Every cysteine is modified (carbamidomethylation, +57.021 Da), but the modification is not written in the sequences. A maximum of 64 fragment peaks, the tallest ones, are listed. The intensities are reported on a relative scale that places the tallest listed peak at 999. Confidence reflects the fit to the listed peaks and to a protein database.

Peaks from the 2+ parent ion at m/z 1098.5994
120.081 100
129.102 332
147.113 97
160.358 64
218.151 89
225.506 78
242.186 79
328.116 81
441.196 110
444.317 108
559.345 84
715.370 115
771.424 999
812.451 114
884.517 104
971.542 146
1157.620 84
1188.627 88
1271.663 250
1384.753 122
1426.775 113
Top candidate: IKENLDVLNWSIPDDLLAK
Probability: 0.99
Modifications: none | Molecular formula: C100H162N24O31 | Calculated mass: 2195.1838 Da | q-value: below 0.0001 | Protein's organism: Solanum lycopersicum | Observed mass: 2195.184 Da
Interpreted peaks:
120.081 100 <unassigned>
129.102 332 <y1-H2O>
147.113 97 <y1>
160.358 64 <unassigned>
218.151 89 <y2>
225.506 78 <unassigned>
242.186 79 <b2>
328.116 81 <PDD internal>
441.196 110 <IPDD internal>
444.317 108 <y4>
559.345 84 <y5>
715.370 115 <unassigned>
771.424 999 <y7>
812.451 114 <b7>
884.517 104 <y8>
971.542 146 <y9>
1157.620 84 <y10>
1188.627 88 <unassigned>
1271.663 250 <y11>
1384.753 122 <y12>
1426.775 113 <unassigned>

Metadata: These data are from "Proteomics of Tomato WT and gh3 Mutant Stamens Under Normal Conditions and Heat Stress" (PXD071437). The analysed material came from Solanum lycopersicum. Conditions of this sample: strain: Micro-Tom; material: stamens from 10 mm floral buds. Cleavage enzyme: trypsin. The instrument was Q Exactive.